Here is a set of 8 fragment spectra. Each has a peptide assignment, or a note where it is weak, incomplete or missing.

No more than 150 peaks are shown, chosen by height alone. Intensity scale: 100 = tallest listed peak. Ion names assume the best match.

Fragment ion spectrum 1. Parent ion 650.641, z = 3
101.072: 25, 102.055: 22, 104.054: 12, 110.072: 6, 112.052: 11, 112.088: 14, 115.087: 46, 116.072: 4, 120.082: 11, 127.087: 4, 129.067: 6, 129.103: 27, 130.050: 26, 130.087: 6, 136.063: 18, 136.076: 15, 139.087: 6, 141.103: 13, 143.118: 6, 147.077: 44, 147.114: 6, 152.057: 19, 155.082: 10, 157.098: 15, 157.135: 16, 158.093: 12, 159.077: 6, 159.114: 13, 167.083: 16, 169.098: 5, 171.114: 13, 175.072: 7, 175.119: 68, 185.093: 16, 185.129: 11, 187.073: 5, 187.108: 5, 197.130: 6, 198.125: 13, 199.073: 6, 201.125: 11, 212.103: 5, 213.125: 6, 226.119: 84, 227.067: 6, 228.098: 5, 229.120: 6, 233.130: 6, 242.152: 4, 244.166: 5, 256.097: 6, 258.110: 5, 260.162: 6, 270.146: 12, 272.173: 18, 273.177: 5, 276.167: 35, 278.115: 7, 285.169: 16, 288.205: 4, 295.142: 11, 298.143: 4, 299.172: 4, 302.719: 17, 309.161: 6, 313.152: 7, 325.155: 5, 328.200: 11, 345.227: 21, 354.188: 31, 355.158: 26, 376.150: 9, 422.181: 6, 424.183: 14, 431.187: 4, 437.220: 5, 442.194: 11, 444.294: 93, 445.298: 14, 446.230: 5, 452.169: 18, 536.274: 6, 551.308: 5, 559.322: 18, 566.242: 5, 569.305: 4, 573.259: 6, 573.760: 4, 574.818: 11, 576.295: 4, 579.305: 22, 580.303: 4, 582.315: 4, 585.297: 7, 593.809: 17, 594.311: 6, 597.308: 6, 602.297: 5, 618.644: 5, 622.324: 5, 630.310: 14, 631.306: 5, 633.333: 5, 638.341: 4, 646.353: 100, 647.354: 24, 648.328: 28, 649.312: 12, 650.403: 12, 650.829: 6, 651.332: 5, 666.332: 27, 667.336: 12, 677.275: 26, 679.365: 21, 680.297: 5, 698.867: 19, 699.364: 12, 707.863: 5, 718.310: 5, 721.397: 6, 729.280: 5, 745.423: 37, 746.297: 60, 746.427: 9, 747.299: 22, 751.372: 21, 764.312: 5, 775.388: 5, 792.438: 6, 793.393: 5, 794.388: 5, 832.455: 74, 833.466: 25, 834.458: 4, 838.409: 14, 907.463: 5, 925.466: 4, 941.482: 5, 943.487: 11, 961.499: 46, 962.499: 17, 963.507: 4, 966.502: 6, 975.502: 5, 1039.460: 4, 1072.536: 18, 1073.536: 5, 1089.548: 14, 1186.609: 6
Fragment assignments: y1 +R (175.119); y2 +L (288.205); y3 +G (345.227); y4 +V (444.294); y5 +D (559.322); y6 +S (646.353); y7 +V (745.423); y8 +S (832.455); y9 +E (961.499); y10 +Q (1089.548); y11 +P (1186.609); y11^2 (593.809); b2 +GA (129.067); b3 +R (285.169); b4 +S[Phospho] (452.169); b6 +PQ (677.275); b7 +S (764.312); b8^2 +P (431.187); y1-NH3 (158.093); y3-NH3 (328.200); y9-H2O (943.487); y10-NH3 (1072.536); y10-H2O^2 (536.274); y11-NH3^2 (585.297); b4-H3PO4 (354.188); b6-H3PO4 (579.305); b7-H3PO4 (666.332); b7-H2O (746.297); b8-H2O^2 (422.181); b9-H3PO4^2 (446.230); a2 (101.072); int VG-CO (129.103); int GL-CO (143.118); int VG (157.098); int SV-CO (159.114); int SP-H2O (167.083); int SV-H2O (169.098); int GL (171.114); int SP (185.093); int SV (187.108); int PQ-CO (198.125); int PQ (226.119); int QE (258.110); int PQS-H2O (295.142); int PQS (313.152); int SPQE (442.194); imm. E (102.055); imm. R-NH3 (112.088); y4 iso1 (445.298); b6-H3PO4 iso1 (580.303); y11^2 iso1 (594.311); y6 iso1 (647.354); b7-H3PO4 iso1 (667.336); y7 iso1 (746.427); b7-H2O iso1 (747.299); y8 iso1 (833.466); y9 iso1 (962.499); y9 iso2 (963.507); y10-NH3 iso1 (1073.536)
Match: GARS[Phospho]PQSPQESVSDVGLR
Probability: 99%

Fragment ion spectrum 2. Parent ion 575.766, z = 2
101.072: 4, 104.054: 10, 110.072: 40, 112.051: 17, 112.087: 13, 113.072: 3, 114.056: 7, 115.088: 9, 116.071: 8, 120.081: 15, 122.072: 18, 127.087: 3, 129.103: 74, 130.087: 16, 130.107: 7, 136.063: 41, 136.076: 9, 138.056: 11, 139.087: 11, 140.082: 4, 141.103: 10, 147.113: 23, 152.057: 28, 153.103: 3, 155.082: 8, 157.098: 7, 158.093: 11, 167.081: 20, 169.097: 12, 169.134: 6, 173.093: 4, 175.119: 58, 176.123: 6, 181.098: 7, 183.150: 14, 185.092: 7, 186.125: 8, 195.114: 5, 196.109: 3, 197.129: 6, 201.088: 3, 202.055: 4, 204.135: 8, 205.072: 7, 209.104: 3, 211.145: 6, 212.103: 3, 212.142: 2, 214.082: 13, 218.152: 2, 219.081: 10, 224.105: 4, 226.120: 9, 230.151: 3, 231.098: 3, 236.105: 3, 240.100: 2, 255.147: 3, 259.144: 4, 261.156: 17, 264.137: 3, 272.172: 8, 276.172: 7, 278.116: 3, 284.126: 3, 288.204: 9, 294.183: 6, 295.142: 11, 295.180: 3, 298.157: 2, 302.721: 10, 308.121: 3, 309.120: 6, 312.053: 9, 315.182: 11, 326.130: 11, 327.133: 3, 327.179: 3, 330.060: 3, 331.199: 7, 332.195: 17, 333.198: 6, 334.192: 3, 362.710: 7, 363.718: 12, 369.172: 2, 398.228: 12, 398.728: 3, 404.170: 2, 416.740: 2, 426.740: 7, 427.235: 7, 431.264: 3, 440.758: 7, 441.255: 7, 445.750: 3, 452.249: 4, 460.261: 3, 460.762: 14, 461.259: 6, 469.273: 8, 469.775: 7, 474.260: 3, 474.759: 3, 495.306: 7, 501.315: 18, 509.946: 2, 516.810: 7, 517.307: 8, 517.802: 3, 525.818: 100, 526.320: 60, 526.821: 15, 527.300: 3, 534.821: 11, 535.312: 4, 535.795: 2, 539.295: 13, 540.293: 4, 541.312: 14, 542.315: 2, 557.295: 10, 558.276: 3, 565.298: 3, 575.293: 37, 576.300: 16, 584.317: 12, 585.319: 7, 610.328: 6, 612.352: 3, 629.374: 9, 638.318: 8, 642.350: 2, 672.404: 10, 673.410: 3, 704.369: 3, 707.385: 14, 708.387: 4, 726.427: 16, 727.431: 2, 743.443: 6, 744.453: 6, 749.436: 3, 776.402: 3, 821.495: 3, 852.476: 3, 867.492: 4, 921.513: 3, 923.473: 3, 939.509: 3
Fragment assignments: y1 +R (175.119); y2 +I (288.204); y4 +NV (501.315); y5 +Q (629.374); y6 +P (726.427); y6^2 (363.718); b1 +[Acetyl]-A (114.056); b2 +S (201.088); y1-NH3 (158.093); y5-NH3 (612.352); y7-H3PO4^2 (398.228); y8-H3PO4 (852.476); y8-H3PO4^2 (426.740); y9-H3PO4 (939.509); b3-H2O (240.100); a2 (173.093); imm. Q (101.072); imm. R-NH3 (112.087); y1 iso1 (176.123); y7-H3PO4^2 iso1 (398.728); y6 iso1 (727.431)
Match: [Acetyl]-ASGS[Phospho]PQNVIR
Probability: 99%

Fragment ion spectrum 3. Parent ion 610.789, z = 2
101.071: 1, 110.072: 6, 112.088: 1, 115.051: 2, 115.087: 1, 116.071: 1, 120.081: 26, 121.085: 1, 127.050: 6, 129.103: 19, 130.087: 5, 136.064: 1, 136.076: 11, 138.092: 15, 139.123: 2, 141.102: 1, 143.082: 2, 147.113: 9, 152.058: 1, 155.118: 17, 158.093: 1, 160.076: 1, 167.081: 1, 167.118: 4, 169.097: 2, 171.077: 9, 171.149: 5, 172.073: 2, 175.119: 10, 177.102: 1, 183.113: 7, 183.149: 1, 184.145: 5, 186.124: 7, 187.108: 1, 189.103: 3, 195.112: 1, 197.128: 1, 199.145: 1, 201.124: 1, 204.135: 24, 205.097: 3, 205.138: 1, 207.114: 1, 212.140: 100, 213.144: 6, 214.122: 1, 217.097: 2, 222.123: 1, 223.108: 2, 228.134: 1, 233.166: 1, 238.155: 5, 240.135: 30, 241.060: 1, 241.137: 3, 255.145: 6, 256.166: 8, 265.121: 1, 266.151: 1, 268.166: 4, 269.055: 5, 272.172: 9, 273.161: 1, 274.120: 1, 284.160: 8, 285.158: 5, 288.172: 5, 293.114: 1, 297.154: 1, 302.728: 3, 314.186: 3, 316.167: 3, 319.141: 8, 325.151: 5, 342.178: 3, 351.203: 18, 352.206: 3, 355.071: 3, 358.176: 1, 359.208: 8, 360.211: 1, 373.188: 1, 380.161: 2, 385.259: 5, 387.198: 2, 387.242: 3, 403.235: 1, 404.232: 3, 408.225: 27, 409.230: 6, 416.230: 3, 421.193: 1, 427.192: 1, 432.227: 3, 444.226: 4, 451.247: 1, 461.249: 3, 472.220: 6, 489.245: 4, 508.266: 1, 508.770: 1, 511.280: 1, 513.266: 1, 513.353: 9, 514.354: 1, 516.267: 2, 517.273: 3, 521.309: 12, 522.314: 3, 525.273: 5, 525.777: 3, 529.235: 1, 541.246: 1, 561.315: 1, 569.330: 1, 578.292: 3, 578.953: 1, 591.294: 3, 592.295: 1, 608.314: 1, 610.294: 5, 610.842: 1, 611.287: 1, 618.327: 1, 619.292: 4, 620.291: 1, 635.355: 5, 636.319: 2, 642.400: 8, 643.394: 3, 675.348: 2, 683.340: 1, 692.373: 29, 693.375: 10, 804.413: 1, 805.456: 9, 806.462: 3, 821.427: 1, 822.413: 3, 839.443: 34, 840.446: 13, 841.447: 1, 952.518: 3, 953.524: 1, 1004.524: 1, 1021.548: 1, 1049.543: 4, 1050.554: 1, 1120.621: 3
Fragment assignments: y1 +K (147.113); y2 +G (204.135); y3 +F (351.203); y4 +G (408.225); y5 +L (521.309); y6 +N (635.355); y7 +G (692.373); y8 +F (839.443); y9 +I (952.518); b2 +TS[Phospho] (269.055); y1-H2O (129.103); y1-NH3 (130.087); y2-H2O (186.124); y2-NH3 (187.108); y6-NH3 (618.327); y7-NH3 (675.348); y8-NH3 (822.413); y10-H3PO4 (1021.548); y10-H3PO4^2 (511.280); b2-H3PO4 (171.077); b3-H3PO4 (284.160); a2 (241.060); int GNL (285.158); int FGN (319.141); int GNLG (342.178); int IFGN (432.227); imm. F (120.081); imm. F iso1 (121.085); y2 iso1 (205.138); y3 iso1 (352.206); y4 iso1 (409.230); y5 iso1 (522.314); y7 iso1 (693.375); y8 iso1 (840.446); y8 iso2 (841.447); y9 iso1 (953.524)
Match: TS[Phospho]IFGNLGFGK
Probability: 80%
Close rivals: T[Phospho]SIFGNLGFGK - 15%
Same sequence; the site is what is uncertain.

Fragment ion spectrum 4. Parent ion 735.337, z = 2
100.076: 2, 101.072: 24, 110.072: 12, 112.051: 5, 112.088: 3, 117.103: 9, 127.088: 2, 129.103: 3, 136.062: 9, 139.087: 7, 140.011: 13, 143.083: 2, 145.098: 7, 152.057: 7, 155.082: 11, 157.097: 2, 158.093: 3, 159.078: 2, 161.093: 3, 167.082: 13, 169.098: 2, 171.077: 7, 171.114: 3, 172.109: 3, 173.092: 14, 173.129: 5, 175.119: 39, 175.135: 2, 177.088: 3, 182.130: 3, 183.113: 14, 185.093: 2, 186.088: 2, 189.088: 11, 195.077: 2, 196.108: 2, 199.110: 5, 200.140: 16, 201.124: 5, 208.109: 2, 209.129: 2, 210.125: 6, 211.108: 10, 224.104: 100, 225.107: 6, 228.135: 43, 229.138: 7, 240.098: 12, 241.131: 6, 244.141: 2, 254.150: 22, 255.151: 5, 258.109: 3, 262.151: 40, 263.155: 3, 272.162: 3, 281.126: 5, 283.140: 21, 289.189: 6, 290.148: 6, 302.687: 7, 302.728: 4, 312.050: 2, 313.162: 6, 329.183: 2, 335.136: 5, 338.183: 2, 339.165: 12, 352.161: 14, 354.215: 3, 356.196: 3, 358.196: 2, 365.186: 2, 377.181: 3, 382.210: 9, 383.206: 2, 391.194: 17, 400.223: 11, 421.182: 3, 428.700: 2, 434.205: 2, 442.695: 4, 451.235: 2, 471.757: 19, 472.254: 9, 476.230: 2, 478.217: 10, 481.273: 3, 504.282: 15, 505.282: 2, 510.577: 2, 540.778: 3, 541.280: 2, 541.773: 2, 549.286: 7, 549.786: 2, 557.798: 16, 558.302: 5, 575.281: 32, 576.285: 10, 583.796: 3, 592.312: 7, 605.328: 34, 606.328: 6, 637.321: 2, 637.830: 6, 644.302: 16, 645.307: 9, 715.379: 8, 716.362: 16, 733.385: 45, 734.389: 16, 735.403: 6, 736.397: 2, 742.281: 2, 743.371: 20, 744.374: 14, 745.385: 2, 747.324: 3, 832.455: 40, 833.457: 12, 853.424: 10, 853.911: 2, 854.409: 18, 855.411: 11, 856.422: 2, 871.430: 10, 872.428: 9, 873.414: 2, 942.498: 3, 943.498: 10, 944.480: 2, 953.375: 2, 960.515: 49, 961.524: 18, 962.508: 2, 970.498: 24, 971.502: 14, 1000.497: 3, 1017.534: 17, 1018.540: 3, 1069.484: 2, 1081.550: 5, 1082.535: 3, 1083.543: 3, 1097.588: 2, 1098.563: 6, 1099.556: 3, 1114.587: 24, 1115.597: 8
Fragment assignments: y1 +R (175.119); y2 +S (262.151); y3 +E (391.194); y4 +L (504.282); y5 +T (605.328); y6 +Q (733.385); y7 +V (832.455); y8 +Q (960.515); y9 +G (1017.534); y10 +P (1114.587); y10^2 (557.798); b2 +TS (189.088); y1-NH3 (158.093); y2-H2O (244.141); y6-H2O (715.379); y6-NH3 (716.362); y6-H2O^2 (358.196); y8-H2O (942.498); y8-H2O^2 (471.757); y10-NH3^2 (549.286); y11-H3PO4^2 (592.312); b2-H2O (171.077); b3-H3PO4 (258.109); a2 (161.093); int PGQ (283.140); int VQT (329.183); int QVQ (356.196); int PGQV (382.210); imm. Q (101.072); imm. R-NH3 (112.088); y2 iso1 (263.155); y8-H2O^2 iso1 (472.254); y4 iso1 (505.282); y10-NH3^2 iso1 (549.786); y10^2 iso1 (558.302); y5 iso1 (606.328); y6 iso1 (734.389); y7 iso1 (833.457); y8 iso1 (961.524); y9 iso1 (1018.540); y10 iso1 (1115.597)
Match: TSS[Phospho]PGQVQTLESR
Probability: 98%

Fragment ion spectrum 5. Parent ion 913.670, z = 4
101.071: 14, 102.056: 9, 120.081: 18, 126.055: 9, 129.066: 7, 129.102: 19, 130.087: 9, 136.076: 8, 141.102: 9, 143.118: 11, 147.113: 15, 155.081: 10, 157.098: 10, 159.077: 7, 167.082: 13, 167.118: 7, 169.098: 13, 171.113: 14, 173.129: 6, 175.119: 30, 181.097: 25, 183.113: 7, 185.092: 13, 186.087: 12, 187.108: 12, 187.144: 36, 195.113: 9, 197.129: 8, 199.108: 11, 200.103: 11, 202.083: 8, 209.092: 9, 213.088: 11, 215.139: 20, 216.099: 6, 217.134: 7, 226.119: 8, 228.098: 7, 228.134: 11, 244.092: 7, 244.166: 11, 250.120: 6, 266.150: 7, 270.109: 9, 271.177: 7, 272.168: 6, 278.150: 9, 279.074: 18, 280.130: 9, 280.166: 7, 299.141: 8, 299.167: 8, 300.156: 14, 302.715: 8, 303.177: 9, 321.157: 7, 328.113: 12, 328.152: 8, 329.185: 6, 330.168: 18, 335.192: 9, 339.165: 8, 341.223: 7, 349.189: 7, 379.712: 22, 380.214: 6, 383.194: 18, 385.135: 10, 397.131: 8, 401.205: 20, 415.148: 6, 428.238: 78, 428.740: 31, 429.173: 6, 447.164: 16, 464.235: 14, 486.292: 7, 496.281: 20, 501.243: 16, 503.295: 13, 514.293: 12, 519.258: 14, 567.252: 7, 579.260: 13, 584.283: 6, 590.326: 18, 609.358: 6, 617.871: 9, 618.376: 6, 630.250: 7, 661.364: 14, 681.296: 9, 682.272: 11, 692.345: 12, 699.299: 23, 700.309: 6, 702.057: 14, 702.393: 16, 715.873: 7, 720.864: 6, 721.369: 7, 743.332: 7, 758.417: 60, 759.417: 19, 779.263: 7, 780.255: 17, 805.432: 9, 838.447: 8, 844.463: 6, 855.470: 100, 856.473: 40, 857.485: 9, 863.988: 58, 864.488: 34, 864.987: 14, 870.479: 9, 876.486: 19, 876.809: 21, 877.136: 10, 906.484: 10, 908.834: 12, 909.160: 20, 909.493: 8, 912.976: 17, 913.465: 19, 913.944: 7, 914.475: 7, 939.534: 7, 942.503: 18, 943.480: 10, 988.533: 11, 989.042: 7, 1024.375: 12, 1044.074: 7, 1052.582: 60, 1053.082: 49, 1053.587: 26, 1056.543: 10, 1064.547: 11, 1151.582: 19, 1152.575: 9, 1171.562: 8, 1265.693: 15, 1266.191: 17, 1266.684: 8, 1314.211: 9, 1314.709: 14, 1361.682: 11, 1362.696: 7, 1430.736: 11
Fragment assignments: y1 +R (175.119); y2 +Q (303.177); y4 +SL (503.295); y5 +S (590.326); y6 +A (661.364); y7 +P (758.417); y7^2 (379.712); y8 +P (855.470); y8^2 (428.238); y9 +S (942.503); y10 +N (1056.543); y11 +D (1171.562); b4 (501.243); y8-NH3 (838.447); b5-H3PO4 (584.283); b6-NH3 (780.255); b8-NH3 (1024.375); a1 (101.071); int GGA (186.087); int GSA (216.099); int LGG (228.134); int PPA (266.150); int GPD (270.109); int PDD (328.113); int SLQ (329.185); int GPDD (385.135); int PDDS (415.148); int AQDN (429.173); imm. F (120.081); y7^2 iso1 (380.214); y8^2 iso1 (428.740); y7 iso1 (759.417); y8 iso1 (856.473)
Match: QRTDT[Phospho]DPFGPDDSLTGSAILGGAQDNSPPASSLQR
Probability: 70%
Close rivals: QRT[Phospho]DTDPFGPDDSLTGSAILGGAQDNSPPASSLQR - 15%
Same sequence; the site is what is uncertain.

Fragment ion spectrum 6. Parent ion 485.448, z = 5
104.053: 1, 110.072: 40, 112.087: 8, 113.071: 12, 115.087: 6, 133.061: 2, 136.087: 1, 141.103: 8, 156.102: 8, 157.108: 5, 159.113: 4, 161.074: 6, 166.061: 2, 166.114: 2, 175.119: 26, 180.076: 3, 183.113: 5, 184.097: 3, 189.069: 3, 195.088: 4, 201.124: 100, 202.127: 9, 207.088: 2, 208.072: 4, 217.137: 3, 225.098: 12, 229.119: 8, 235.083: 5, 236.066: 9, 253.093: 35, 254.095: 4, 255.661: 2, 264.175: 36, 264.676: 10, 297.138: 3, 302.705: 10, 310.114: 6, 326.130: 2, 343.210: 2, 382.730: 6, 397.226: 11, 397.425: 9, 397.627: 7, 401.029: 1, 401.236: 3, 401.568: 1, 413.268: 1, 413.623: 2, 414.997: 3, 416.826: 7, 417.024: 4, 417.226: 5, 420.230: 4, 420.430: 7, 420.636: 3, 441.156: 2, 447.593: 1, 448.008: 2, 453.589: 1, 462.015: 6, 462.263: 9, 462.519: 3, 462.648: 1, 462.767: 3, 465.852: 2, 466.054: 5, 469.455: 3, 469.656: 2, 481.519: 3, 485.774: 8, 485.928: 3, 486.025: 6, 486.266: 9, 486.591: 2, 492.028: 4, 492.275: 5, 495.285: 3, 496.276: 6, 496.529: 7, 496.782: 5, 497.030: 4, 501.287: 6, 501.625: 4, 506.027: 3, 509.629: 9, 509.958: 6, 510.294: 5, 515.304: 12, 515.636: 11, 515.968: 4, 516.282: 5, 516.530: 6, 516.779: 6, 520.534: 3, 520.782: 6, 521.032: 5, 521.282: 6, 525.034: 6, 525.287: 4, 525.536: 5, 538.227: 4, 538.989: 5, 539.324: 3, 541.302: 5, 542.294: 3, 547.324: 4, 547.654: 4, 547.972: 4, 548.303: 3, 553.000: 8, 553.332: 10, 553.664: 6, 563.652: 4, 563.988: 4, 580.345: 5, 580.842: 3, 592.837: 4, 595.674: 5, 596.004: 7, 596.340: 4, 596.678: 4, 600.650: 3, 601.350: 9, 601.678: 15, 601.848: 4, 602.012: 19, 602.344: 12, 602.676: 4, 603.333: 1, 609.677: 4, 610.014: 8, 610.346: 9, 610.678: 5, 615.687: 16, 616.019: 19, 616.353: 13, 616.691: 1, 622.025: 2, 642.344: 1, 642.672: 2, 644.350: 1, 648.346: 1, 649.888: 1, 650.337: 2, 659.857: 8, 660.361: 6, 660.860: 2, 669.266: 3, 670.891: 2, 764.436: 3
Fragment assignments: y1 +R (175.119); y2^2 +R (166.114); y4^2 +PV (264.175); y11^2 (650.337); y17^3 (648.346); b2 +DI (229.119); b5 +DHG (538.227); b6 +M (669.266); y1-H2O (157.108); y4-NH3^2 (255.661); y7-H3PO4^2 (382.730); y11-H3PO4^2 (601.350); a2 (201.124); p-H3PO4^5 (465.852); int DHG (310.114); int HGM (326.130); int SVR (343.210); int DHGM (441.156); imm. M (104.053); imm. H (110.072); imm. R-NH3 (112.087); a2 iso1 (202.127); y4^2 iso1 (264.676); y11-H3PO4^2 iso1 (601.848)
Match: DIDHGMISVRPPSRPAS[Phospho]PVRR
Probability: 80%
Close rivals: DIDHGMISVRPPS[Phospho]RPASPVRR - 5%
Same sequence; the site is what is uncertain.

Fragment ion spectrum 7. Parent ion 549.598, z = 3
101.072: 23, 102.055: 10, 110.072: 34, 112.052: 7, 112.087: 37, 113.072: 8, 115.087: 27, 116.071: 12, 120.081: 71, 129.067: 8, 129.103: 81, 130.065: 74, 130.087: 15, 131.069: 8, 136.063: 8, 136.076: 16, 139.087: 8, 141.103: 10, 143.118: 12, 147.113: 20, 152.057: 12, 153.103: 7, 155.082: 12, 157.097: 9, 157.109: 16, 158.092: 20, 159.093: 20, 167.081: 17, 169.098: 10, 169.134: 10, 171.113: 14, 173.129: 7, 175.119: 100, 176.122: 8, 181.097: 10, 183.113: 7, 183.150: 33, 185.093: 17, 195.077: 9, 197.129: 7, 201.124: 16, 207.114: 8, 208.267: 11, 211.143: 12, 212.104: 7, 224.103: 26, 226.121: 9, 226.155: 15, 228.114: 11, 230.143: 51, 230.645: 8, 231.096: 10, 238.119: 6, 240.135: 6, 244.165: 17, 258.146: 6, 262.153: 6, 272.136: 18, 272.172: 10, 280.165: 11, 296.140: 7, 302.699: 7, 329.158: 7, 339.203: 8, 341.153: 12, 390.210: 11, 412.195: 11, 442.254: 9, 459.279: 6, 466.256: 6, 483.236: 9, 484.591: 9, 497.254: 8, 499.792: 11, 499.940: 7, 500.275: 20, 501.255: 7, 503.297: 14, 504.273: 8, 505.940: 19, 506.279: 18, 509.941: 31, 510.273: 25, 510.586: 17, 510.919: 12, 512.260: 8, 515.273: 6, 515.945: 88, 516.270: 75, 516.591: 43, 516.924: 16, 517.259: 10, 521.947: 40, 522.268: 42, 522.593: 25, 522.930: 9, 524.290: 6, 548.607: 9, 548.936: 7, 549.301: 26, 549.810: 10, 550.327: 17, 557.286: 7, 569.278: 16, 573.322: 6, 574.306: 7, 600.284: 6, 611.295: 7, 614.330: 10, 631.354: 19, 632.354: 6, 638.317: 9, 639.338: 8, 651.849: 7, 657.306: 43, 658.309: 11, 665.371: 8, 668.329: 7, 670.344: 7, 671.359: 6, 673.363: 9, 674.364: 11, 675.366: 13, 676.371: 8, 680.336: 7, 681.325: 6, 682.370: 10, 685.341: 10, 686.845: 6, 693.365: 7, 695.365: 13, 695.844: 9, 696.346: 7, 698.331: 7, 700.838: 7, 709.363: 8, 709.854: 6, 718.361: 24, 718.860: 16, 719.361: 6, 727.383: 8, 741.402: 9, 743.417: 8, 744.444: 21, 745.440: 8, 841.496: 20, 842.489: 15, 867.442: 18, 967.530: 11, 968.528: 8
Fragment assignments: y1 +R (175.119); y2 +S (262.153); y5^2 +GSH (272.136); y6 +G (600.284); y7 +G (657.306); y7^2 (329.158); y9 +PI (867.442); b2 +IG (171.113); y1-H2O (157.109); y1-NH3 (158.092); y15-H3PO4^2 (718.361); b2-H2O (153.103); b7-H3PO4 (682.370); b8-H3PO4^2 (390.210); a2 (143.118); a3 (244.165); imm. H (110.072); imm. R-NH3 (112.087); y1 iso1 (176.122); y7 iso1 (658.309); y15-H3PO4^2 iso1 (718.860); y15-H3PO4^2 iso2 (719.361)
Match: IGTGRNT[Phospho]PIGGGSHSR
Probability: 95%

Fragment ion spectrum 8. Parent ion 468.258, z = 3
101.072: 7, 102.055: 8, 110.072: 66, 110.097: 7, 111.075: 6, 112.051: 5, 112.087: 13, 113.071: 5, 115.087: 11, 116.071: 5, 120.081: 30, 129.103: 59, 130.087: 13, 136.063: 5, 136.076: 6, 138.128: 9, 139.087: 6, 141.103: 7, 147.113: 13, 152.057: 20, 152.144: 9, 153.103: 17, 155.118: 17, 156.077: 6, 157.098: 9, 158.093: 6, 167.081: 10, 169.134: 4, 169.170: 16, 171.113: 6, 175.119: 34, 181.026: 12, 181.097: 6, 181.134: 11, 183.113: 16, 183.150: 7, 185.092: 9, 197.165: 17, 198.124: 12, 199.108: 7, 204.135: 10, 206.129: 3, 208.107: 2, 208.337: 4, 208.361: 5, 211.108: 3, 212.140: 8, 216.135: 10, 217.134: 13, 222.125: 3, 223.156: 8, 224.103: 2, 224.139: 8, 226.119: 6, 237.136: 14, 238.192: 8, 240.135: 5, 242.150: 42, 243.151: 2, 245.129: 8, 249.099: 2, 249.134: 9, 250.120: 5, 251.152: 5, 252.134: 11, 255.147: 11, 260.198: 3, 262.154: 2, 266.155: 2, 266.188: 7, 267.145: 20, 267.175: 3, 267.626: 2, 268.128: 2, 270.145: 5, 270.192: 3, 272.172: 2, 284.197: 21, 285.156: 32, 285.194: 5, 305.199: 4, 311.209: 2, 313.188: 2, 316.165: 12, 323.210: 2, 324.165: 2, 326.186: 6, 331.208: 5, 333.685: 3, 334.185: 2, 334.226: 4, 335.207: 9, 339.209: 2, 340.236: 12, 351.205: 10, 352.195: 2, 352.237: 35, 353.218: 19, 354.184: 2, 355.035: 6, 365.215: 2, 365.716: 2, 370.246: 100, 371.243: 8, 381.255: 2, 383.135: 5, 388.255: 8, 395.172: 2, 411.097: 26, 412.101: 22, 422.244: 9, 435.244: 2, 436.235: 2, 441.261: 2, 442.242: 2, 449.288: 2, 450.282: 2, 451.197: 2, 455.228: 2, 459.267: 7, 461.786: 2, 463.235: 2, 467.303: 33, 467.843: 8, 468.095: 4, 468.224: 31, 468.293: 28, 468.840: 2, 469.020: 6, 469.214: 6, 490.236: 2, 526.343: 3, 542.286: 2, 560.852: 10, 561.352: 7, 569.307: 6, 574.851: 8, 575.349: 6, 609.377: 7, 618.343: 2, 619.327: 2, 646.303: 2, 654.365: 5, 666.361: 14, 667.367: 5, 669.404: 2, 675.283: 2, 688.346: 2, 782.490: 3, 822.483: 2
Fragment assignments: y1 +R (175.119); y3 +GV (331.208); y4 +Q (459.267); y6 +PL (669.404); y6^2 (335.207); y7 +L (782.490); y9^2 +LR (526.343); b2 +SP (185.092); y1-NH3 (158.093); y4-NH3 (442.242); y10-H3PO4^2 (560.852); y11-H3PO4^2 (609.377); b2-H2O (167.081); b5-H3PO4^2 (262.154); a2 (157.098); imm. Q (101.072); imm. R-NH3 (112.087); y10-H3PO4^2 iso1 (561.352)
Match: SPS[Phospho]LRLPLQGVR
Probability: 85%

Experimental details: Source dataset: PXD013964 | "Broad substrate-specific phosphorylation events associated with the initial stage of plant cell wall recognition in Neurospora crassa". In terms of species, the sample is from Neurospora crassa. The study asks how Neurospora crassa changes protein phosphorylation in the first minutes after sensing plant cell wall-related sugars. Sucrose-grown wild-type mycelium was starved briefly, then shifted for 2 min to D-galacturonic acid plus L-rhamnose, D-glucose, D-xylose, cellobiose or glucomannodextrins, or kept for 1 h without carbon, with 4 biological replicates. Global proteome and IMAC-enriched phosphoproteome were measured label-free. Proteins were cut into peptides with trypsin. Instrument used: Q Exactive.